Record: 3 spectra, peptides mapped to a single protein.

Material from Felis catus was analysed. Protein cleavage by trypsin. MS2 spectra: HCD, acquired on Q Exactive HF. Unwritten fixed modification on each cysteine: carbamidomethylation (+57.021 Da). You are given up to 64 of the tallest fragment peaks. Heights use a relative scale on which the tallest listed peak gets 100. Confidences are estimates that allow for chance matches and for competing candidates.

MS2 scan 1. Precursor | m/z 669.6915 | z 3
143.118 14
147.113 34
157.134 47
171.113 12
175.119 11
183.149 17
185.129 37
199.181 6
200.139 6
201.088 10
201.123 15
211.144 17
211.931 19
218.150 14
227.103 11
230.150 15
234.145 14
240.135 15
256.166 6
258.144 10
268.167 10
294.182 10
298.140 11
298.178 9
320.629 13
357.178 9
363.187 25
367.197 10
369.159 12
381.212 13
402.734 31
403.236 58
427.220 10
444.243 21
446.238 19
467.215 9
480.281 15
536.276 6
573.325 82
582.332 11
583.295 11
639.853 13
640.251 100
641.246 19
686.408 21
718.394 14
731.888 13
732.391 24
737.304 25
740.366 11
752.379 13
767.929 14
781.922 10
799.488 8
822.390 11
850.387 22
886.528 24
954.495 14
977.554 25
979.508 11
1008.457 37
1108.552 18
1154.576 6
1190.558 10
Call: [Gln->pyro-Glu]-QCRPDPLTGLSLLPLSEK
Assignment confidence: almost certain
Fragment matches: y(1) 147.113; y(2)-H2O 258.144; int PLS 298.178; b(5)^2+ 320.629; y(3) 363.187; b(6)^2+ 369.159; int DPLT 427.220; b(8)-H2O^2+ 467.215; y(5) 573.325; b(5) 640.251; y(6) 686.408; b(6) 737.304; y(7) 799.488; a(7) 822.390; b(7) 850.387; y(8) 886.528; b(9) 1008.457; b(11)-H2O 1190.558

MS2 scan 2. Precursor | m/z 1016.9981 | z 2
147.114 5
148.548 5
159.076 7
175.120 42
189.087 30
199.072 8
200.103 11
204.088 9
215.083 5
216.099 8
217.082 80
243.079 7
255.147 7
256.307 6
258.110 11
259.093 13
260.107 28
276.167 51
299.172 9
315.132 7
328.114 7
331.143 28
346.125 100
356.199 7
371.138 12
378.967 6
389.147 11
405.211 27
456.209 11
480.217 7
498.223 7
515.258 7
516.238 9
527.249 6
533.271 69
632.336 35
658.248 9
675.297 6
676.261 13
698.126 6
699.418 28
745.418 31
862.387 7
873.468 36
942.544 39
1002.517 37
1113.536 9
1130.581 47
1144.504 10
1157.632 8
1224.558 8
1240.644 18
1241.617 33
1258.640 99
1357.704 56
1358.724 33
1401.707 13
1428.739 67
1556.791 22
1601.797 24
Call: SEEMQAVQQEQLVQETR
Assignment confidence: almost certain
Fragment matches: y(1) 175.120; a(2) 189.087; b(2)-H2O 199.072; int QA 200.103; b(2) 217.082; int QE 258.110; int EE 259.093; int MQ 260.107; y(2) 276.167; int QAV 299.172; b(3)-H2O 328.114; int MQA 331.143; b(3) 346.125; int EMQ-H2O 371.138; int EMQ 389.147; y(3) 405.211; y(4)-H2O 515.258; y(4)-NH3 516.238; y(4) 533.271; y(5) 632.336; b(6)-H2O 658.248; b(6) 676.261; y(6) 745.418; y(7) 873.468; y(8) 1002.517; y(9)-NH3 1113.536; y(9) 1130.581; y(10)-H2O 1240.644; y(10)-NH3 1241.617; y(10) 1258.640; y(11) 1357.704; y(12) 1428.739; y(13) 1556.791

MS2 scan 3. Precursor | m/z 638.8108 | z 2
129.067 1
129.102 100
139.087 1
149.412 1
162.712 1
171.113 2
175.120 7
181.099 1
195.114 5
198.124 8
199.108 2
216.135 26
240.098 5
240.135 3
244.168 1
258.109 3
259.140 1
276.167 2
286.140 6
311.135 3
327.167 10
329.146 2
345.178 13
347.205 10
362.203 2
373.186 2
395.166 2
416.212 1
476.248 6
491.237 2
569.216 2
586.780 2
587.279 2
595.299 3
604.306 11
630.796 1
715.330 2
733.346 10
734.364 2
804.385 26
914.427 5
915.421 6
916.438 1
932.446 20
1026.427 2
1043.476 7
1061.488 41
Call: SKEQAEQEATR
Assignment confidence: almost certain
Fragment matches: y(1) 175.120; b(2)-H2O 198.124; b(2)-NH3 199.108; b(2) 216.135; int EQ-H2O 240.098; int EQ 258.109; y(2)-NH3 259.140; y(2) 276.167; int EQA-H2O 311.135; b(3)-H2O 327.167; int EQA 329.146; b(3) 345.178; y(3) 347.205; y(4) 476.248; y(10)-NH3^2+ 586.780; y(5)-NH3 587.279; y(10)^2+ 595.299; y(5) 604.306; y(6)-H2O 715.330; y(6) 733.346; y(7) 804.385; y(8)-H2O 914.427; y(8)-NH3 915.421; y(8) 932.446; y(9)-H2O 1043.476; y(9) 1061.488

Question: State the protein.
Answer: Plectin (PYGM, A0ABI7VTX6).